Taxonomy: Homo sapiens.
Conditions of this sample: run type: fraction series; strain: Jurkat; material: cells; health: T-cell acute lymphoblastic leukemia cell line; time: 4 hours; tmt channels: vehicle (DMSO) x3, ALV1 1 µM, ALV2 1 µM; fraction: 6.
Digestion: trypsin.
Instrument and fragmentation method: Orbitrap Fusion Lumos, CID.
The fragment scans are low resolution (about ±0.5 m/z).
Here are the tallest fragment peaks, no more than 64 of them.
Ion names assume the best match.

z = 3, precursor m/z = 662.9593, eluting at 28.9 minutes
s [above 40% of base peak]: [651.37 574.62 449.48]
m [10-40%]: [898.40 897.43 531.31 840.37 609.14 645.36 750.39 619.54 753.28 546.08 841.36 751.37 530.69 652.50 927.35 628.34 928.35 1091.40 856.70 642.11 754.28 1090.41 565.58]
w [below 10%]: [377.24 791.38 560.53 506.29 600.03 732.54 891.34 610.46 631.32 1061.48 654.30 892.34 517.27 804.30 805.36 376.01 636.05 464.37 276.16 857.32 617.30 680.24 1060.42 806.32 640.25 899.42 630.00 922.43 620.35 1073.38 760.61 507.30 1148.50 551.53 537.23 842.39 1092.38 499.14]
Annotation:
276.16  y2 +TR
377.24  y3 +T
506.29  y4 +E
753.28  y6 +SC(cam)
840.37  y7 +S
927.35  y8 +S
464.37  y8(2+)
1090.41  y9 +Y
546.08  y9(2+)
619.54  y10(2+) +M(ox)
651.37  b3 +(tmt)-EYE
750.39  b4 +V
897.43  b5 +M(ox)
449.48  b5(2+)
1060.42  b6 +Y
574.62  b7(2+) +S
856.70  b12(2+)
1073.38  y9-NH3
507.30  y4 iso1
652.50  b3 iso1
754.28  y6 iso1
Peptide call: (tmt)-EYEVM(ox)YSSSC(cam)ETTR
P(correct): 0.99
Other candidates: -
Modified residues: a TMT 6/10/11-plex tag on the N-terminus, oxidation on M5 and carbamidomethylation on C10 | Elemental formula: C79[13C]4H128N19[15N]O32S2 | Calculated monoisotopic mass: 1985.8549 Da | From protein: La-related protein 4 (LARP4, Q71RC2) | Precursor neutral mass: 1985.856 Da